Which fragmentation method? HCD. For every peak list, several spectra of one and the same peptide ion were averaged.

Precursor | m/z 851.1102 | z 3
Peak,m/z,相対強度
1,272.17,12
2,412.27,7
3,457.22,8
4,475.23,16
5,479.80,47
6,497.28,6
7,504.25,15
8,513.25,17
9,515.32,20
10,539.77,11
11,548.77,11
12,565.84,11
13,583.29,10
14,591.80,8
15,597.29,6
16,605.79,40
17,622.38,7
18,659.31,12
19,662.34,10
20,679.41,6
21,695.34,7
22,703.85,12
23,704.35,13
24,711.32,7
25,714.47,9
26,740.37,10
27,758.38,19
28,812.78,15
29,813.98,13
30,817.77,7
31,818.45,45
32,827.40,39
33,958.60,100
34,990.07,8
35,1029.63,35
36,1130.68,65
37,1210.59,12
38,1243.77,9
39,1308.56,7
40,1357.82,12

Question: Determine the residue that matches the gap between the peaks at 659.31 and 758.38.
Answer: The step is 99.07; valine (V) has residue mass 99.07 and matches it.

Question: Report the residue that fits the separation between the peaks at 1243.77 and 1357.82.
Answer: The match is asparagine (N): gap 114.05, residue mass 114.04.

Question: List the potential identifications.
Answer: (itraq4)-ENSPSVS(ph)PTANITAPFGLK(itraq4)PR (prob. 99%)

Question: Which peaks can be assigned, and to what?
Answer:
272.17  y2
457.22  b3-H2O
475.23  b3
479.80  y7²⁺
497.28  internal-PTANI
515.32  y8²⁺
565.84  y9²⁺
622.38  y10²⁺
659.31  b5
679.41  y11²⁺
714.47  y5
740.37  b6-H2O
758.38  b6
813.98  y14²⁺
818.45  precursor-H3PO4³⁺
827.40  b7-H3PO4
958.60  y7
990.07  y18-H3PO4²⁺
1029.63  y8
1130.68  y9
1210.59  b11-H3PO4
1243.77  y10
1308.56  b11
1357.82  y11

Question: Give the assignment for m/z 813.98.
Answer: At m/z 813.98: y14²⁺, corresponding to the last 14 residues (PTANITAPFGLKPR), charge 2+.

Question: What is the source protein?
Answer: Leucine-rich repeat and calponin homology domain-containing protein 1 (Lrch1, P62046), residues 516 to 536.

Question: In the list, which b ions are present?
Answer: b3, b5, b6 and b11.

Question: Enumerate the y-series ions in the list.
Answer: y2, y5, y7, y8, y9, y10, y11 and y14.